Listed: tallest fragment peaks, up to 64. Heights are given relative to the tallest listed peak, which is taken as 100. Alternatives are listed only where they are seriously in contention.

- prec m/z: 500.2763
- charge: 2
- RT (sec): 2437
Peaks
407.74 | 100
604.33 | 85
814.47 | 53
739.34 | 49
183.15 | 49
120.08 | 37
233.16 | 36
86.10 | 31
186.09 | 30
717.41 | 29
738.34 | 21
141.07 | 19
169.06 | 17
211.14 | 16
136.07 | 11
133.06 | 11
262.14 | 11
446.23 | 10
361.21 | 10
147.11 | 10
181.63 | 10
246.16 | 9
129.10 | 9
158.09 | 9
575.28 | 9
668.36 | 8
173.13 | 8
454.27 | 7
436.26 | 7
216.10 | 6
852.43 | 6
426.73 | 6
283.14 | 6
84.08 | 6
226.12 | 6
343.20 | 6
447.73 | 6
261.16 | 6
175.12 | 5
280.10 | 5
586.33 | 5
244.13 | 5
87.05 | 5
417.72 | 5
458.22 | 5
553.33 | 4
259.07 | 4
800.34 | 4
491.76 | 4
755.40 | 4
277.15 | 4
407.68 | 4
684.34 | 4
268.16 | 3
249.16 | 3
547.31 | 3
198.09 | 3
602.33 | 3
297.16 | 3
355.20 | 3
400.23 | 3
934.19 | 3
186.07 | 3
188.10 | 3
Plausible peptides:
* ANPIGSVVDK, probability 99%
Mods: none; Precursor error: -1.6 ppm; Share of listed intensity explained: 59%; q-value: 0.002; Neutral mass: 998.538 Da; Cleavage: one end was not made by the enzyme
Fragment annotation: imm K-NH3 (84.08) | imm L/I (86.10) | imm N (87.05) | y1-H2O (129.10) | y1 (147.11) | a2 (158.09) | b2-NH3 (169.06) | internal PI-CO (183.15) | b2 (186.09) | internal PI (211.14) | y2-H2O (244.13) | y2 (262.14) | internal PIG (268.16) | b3 (283.14) | y3-H2O (343.20) | internal PIGS (355.20) | y3 (361.21) | y8++ (407.74) | internal PIGSV (454.27) | precursor-NH3++ (491.76) | y5 (547.31) | y6 (604.33) | y7 (717.41) | y8 (814.47)

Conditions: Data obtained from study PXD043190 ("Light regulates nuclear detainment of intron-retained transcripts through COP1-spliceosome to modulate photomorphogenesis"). The sample is from Arabidopsis thaliana. Sample details: genotype: DCS1 overexpression (YFP tag); treatment: immunoprecipitation bait DCS1 (YFP tag). Digestion was done with trypsin. The peptide ions were fragmented by HCD; the mass spectrometer was Orbitrap Fusion.